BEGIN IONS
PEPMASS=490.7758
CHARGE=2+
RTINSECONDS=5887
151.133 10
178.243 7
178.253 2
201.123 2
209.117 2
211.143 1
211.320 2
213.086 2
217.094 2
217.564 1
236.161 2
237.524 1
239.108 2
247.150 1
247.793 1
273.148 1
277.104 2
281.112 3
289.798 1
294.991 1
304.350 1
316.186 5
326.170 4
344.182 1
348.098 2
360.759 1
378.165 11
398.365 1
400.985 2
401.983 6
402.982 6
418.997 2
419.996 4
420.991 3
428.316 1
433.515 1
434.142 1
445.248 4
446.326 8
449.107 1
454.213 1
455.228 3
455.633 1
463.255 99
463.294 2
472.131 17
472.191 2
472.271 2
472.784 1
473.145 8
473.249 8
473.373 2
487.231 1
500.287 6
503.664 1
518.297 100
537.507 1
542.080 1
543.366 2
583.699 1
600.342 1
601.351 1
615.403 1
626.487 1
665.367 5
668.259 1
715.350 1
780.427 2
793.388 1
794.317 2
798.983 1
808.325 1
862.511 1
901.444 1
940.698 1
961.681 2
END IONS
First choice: SLFAVFPSL
Confidence: probable
PTMs: none
Formula: C49H73N9O12
Calculated mass: 979.5379 Da
Precursor mass error: -0.8 ppm
Explained intensity: 56%
Bond coverage: 3 of 8
From protein: Protein C-ets-2 (ETS2, P15036)
Protein positions: 35-43
Taxon: Homo sapiens
Precursor neutral mass: 979.537 Da
Residues whose order the peaks leave open: S1-L2, F3-V5, P7-L9
Fragment assignments:
* 201.123 = b2
* 316.186 = y3
* 445.248 = y4-H2O
* 463.255 = y4
* 500.287 = b5-H2O
* 518.297 = b5
* 665.367 = b6
* 780.427 = y7

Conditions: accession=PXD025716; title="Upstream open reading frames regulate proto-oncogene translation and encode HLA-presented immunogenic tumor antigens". Sample: Homo sapiens. Conditions of this sample: material: CD34-enriched hematopoietic progenitor cells from mobilized blood; clinical group: benign (no hematological malignancy); extract: HLA class I peptides (W6/32 immunoaffinity); method: nano-LC-MS/MS, Orbitrap Fusion Lumos, CID, positive. Measurement was carried out with no protease digestion. The peptide ions were fragmented by CID.